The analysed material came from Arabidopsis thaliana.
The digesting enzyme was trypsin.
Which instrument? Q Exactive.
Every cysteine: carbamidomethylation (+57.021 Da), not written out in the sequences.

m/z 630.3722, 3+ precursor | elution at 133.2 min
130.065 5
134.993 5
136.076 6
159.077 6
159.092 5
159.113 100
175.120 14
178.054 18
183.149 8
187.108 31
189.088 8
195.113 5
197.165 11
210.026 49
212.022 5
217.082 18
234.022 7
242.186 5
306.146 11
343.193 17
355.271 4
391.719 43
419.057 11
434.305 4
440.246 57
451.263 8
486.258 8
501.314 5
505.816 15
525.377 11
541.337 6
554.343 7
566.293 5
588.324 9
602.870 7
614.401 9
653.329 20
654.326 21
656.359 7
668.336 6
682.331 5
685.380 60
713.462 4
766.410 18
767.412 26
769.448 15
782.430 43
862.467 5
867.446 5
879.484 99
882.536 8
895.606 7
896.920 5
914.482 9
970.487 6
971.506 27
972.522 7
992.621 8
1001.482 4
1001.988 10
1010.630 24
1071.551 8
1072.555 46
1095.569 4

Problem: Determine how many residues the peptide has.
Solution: It has 16 residues.

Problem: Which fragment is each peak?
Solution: 175.120 (y1 +R), 588.324 (y4 +WLN), 685.380 (y5 +P), 343.193 (y5²⁺), 782.430 (y6 +P), 391.719 (y6²⁺), 879.484 (y7 +P), 440.246 (y7²⁺), 242.186 (b2 +KL), 355.271 (b3 +L), 525.377 (b5 +GL), 895.606 (b8 +KEL), 1010.630 (b9 +D), 505.816 (b9²⁺), 554.343 (b10²⁺ +P), 602.870 (b11²⁺ +P), 862.467 (y7-NH3), 992.621 (b9-H2O), 195.113 (internal PP), 486.258 (internal KELD), 159.092 (immonium W)

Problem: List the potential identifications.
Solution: {"KLLGLKELDPPPWLNR": "99%"}
Likely also present: SVTGFLSDLYR [z=2] - 187.108 (b2), 566.293 (y4), 653.329 (y5), 766.410 (y6), 1071.551 (y9)